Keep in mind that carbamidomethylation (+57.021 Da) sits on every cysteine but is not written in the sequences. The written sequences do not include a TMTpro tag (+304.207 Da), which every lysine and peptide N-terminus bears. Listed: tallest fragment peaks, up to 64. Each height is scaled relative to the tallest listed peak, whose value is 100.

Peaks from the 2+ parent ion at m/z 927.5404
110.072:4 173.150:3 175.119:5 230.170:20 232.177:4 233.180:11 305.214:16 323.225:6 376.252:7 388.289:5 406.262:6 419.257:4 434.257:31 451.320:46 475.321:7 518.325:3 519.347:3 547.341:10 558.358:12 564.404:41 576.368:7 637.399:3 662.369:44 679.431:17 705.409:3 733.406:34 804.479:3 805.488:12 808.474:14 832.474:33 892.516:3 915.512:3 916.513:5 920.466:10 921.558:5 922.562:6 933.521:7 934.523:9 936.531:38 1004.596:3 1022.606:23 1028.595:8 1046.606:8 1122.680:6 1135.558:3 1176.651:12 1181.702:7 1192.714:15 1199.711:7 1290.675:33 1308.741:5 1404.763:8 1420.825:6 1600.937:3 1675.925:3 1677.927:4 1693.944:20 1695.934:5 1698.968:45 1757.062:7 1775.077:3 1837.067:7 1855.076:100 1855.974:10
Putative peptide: ELDAVTLEDIK (prob. 99%)
Molecular formula: C70[13C]14H142N14[15N]4O27 | Intensity explained: 48% | Backbone bonds with an ion: 10 of 10 | Protein: 26S proteasome non-ATPase regulatory subunit 3 (PSMD3, A0A9F5MX80) | Position in protein: 53-63 | Protein's organism: Python bivittatus | Neutral mass: 1853.066 Da | Order taken from the database: none
Interpreted peaks: 305.214 [cleaved tag], 406.262 [a1], 434.257 [b1], 451.320 [y1], 519.347 [a2], 547.341 [b2], 564.404 [y2], 662.369 [b3], 679.431 [y3], 705.409 [a4], 733.406 [b4], 804.479 [a5], 808.474 [y4], 832.474 [b5], 915.512 [b6-18], 921.558 [y5], 933.521 [b6], 1004.596 [y6-18], 1022.606 [y6], 1028.595 [b7-18], 1046.606 [b7], 1192.714 [y8], 1290.675 [b9], 1420.825 [y10]

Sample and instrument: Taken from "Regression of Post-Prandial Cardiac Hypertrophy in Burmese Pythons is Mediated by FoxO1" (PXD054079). Species: Python bivittatus. The sample: material: heart ventricle tissue; mixed: pooled feeding timepoints (TMT multiplex). The digest was prepared with trypsin. Instrument for these spectra: Q Exactive HF-X. These are deconvoluted peaks, so an ion of higher charge, the precursor included, can appear at its 1+ m/z.